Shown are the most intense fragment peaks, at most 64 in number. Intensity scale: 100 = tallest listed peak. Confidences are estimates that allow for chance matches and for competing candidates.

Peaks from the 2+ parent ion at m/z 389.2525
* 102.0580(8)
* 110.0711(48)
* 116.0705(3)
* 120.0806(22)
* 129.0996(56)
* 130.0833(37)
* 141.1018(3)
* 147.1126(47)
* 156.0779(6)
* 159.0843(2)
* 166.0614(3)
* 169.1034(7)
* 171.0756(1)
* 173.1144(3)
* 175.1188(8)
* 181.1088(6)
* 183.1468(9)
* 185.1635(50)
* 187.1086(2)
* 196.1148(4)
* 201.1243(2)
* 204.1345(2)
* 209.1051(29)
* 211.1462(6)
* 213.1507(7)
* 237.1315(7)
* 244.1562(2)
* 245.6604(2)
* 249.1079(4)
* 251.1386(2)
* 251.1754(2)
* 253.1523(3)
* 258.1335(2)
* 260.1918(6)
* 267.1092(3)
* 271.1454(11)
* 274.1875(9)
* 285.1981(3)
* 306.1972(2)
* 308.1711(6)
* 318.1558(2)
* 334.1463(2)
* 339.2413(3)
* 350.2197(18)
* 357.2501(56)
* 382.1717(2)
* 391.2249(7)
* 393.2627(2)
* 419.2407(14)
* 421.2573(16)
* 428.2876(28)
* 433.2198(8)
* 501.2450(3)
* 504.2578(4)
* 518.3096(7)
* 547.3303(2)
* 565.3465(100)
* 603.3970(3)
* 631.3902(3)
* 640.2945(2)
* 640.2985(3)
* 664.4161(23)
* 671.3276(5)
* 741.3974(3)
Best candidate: VHIAPLK (about even); else VHLAPLK (about even)
Precursor neutral mass: 776.490 Da
Peak labels (first sequence): 147.11 (y1 +K), 357.25 (y3 +PL), 428.29 (y4 +A), 237.13 (b2 +VH), 350.22 (b3 +I), 421.26 (b4 +A), 518.31 (b5 +P), 631.39 (b6 +L), 339.24 (y3-18), 393.26 (a4), 603.40 (a6), 419.24 (internal HIAP), 110.07 (imm H)

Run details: Proteolytic enzyme: trypsin.